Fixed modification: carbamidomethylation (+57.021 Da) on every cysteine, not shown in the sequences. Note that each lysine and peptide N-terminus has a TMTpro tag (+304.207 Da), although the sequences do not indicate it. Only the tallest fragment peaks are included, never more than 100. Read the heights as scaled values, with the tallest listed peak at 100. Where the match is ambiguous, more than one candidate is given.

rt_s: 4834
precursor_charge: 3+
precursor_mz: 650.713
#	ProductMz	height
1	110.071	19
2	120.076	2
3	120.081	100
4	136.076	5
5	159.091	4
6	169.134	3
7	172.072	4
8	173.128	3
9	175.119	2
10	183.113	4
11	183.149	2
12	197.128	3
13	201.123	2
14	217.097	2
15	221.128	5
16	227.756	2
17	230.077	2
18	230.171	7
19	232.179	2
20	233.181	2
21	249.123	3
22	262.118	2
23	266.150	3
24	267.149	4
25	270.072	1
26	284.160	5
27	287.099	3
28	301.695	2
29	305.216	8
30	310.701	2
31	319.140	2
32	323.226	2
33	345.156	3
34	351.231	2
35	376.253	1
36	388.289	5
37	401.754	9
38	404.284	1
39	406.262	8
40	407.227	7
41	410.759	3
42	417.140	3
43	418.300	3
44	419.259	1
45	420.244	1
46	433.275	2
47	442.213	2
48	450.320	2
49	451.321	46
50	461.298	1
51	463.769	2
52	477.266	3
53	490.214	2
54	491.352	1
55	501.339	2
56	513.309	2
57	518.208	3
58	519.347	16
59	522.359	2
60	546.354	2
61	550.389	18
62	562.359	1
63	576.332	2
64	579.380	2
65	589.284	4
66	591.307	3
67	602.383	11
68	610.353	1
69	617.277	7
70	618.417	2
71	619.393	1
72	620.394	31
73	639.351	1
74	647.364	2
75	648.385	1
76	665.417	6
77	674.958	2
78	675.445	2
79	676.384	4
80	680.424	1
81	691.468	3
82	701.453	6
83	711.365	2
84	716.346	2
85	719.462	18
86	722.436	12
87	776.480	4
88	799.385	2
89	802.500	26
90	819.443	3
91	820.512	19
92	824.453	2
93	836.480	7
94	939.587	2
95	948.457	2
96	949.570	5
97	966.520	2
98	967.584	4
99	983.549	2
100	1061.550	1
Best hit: TITVTFFNGDVK - very strong, 99%
Molecular formula: C78[13C]14H146N16[15N]4O25
Theoretical neutral mass: 1949.1119 Da
Intensity explained: 66%
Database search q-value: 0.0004
Taxon: Homo sapiens
Neutral mass: 1949.117 Da
Order not fixed by the main ion series: none
Identified fragments: 120.081 is imm(F), 172.072 is int NG, 173.128 is int TV-CO, 183.113 is int TV-H2O, 201.123 is int TV, 221.128 is int TF-CO, 249.123 is int TF, 262.118 is int FN, 287.099 is int NGD, 305.216 is intact tag, 319.140 is int FNG, 406.262 is b1, 451.321 is y1, 491.352 is a2, 501.339 is b2-H2O, 519.347 is b2, 550.389 is y2, 602.383 is b3-H2O, 620.394 is b3, 648.385 is y3-NH3, 665.417 is y3, 691.468 is a4, 701.453 is b4-H2O, 719.462 is b4, 722.436 is y4, 802.500 is b5-H2O, 820.512 is b5, 836.480 is y5, 939.587 is a6, 949.570 is b6-H2O, 966.520 is y6-NH3, 967.584 is b6, 983.549 is y6

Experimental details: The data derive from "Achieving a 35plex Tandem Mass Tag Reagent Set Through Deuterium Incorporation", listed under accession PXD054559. The biological material was derived from Homo sapiens. Conditions of this sample: material: cells. Protein cleavage by trypsin. These are HCD spectra.